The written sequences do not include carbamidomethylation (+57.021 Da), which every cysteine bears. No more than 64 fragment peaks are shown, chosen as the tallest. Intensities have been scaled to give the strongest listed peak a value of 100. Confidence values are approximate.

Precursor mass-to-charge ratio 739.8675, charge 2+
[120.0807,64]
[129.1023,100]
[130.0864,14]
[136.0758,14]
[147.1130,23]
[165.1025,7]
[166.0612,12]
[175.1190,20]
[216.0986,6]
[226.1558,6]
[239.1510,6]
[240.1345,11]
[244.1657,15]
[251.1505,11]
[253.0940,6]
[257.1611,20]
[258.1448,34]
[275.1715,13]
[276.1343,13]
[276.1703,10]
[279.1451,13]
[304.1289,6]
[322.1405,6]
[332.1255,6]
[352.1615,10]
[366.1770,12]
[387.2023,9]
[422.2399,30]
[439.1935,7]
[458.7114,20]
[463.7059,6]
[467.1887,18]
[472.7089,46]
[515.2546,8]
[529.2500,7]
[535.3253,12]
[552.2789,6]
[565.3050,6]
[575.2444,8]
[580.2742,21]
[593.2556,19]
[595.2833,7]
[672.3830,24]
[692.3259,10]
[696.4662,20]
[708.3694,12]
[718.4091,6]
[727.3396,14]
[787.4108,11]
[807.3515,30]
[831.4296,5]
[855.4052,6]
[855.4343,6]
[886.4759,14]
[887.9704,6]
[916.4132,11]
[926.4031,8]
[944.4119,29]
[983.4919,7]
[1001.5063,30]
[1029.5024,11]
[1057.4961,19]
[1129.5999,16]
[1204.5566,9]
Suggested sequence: N(deam)SFKDVDHLFQK
Confidence in the match: 99%
Competing matches: none found
Mods: deamidation on N1; Precursor error: +0.2 ppm; Matched intensity: 73%; Measured neutral mass: 1477.720 Da; Order not shown by the fragments: N1-F3
Ions assigned:
[120.0807,64] = Imm-F
[129.1023,100] = y1-H2O
[130.0864,14] = y1-NH3
[136.0758,14] = n/a
[147.1130,23] = y1
[165.1025,7] = n/a
[166.0612,12] = n/a
[175.1190,20] = n/a
[216.0986,6] = n/a
[226.1558,6] = n/a
[239.1510,6] = n/a
[240.1345,11] = n/a
[244.1657,15] = n/a
[251.1505,11] = internal HL
[253.0940,6] = internal DH
[257.1611,20] = y2-H2O
[258.1448,34] = y2-NH3
[275.1715,13] = y2
[276.1343,13] = internal FQ
[276.1703,10] = internal FK
[279.1451,13] = n/a
[304.1289,6] = n/a
[322.1405,6] = a3
[332.1255,6] = b3-H2O
[352.1615,10] = internal VDH
[366.1770,12] = internal DHL
[387.2023,9] = n/a
[422.2399,30] = y3
[439.1935,7] = n/a
[458.7114,20] = n/a
[463.7059,6] = b8-H2O(2+)
[467.1887,18] = internal DVDH
[472.7089,46] = b8(2+)
[515.2546,8] = n/a
[529.2500,7] = b9(2+)
[535.3253,12] = y4
[552.2789,6] = n/a
[565.3050,6] = y9(2+)
[575.2444,8] = b5-H2O
[580.2742,21] = n/a
[593.2556,19] = b5
[595.2833,7] = n/a
[672.3830,24] = y5
[692.3259,10] = b6
[696.4662,20] = n/a
[708.3694,12] = n/a
[718.4091,6] = n/a
[727.3396,14] = n/a
[787.4108,11] = y6
[807.3515,30] = b7
[831.4296,5] = n/a
[855.4052,6] = n/a
[855.4343,6] = n/a
[886.4759,14] = y7
[887.9704,6] = n/a
[916.4132,11] = a8
[926.4031,8] = b8-H2O
[944.4119,29] = b8
[983.4919,7] = y8-H2O
[1001.5063,30] = y8
[1029.5024,11] = a9
[1057.4961,19] = b9
[1129.5999,16] = y9
[1204.5566,9] = b10

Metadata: The sample derives from Homo sapiens. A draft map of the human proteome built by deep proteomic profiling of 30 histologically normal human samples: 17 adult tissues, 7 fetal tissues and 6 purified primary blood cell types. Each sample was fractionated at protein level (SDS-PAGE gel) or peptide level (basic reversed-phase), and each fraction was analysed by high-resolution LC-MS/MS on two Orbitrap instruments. Experimental condition: clinical group: histologically normal; time: adult; material: natural killer cells; extract: basic reversed-phase peptide fractionation; method: basic reversed-phase fractionation, LTQ Orbitrap Elite; fraction: 07. The protein sample was treated with trypsin for digestion. Fragmentation was done with HCD.